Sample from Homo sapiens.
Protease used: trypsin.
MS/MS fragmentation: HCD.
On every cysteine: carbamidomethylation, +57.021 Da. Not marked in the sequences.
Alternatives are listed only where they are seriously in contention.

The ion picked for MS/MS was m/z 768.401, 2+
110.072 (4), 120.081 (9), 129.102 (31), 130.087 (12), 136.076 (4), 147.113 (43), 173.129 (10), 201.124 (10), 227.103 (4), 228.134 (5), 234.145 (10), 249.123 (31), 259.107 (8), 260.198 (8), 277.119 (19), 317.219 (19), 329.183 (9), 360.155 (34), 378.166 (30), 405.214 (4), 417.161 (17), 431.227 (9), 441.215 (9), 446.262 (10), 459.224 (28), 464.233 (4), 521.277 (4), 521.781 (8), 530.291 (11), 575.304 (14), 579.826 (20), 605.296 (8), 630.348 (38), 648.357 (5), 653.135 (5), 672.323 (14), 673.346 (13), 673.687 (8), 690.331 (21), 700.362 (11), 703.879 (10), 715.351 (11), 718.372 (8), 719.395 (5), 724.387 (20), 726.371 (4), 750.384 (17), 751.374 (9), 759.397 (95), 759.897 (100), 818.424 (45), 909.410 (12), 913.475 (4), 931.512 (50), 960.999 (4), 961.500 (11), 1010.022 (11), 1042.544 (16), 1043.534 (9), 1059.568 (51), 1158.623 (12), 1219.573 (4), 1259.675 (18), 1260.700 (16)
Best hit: EFTVQIKDEEGLK - 99%
Mods: none
Chemical formula: C68H110N16O24
Theoretical neutral mass: 1534.7879 Da
Matched intensity: 80%
Bonds covered: 12 of 12
Species: Homo sapiens
Observed mass: 1534.787 Da
Interpreted peaks:
120.081: immonium F
129.102: y(1)-H2O
130.087: y(1)-NH3
147.113: y(1)
173.129: TV-CO internal
201.124: TV internal
228.134: VQ internal
249.123: a(2)
259.107: b(2)-H2O
260.198: y(2)
277.119: b(2)
317.219: y(3)
329.183: TVQ internal
360.155: b(3)-H2O
378.166: b(3)
446.262: y(4)
459.224: b(4)-H2O
521.277: y(9)-H2O 2+
521.781: y(9)-NH3 2+
530.291: y(9) 2+
575.304: y(5)
579.826: y(10) 2+
605.296: b(5)
630.348: y(11) 2+
672.323: y(6)-H2O
690.331: y(6)
700.362: b(6)-H2O
703.879: y(12) 2+
718.372: b(6)
759.397: p-H2O 2+
759.897: p-NH3 2+
818.424: y(7)
931.512: y(8)
961.500: b(8)
1042.544: y(9)-NH3
1059.568: y(9)
1158.623: y(10)
1219.573: b(10)
1259.675: y(11)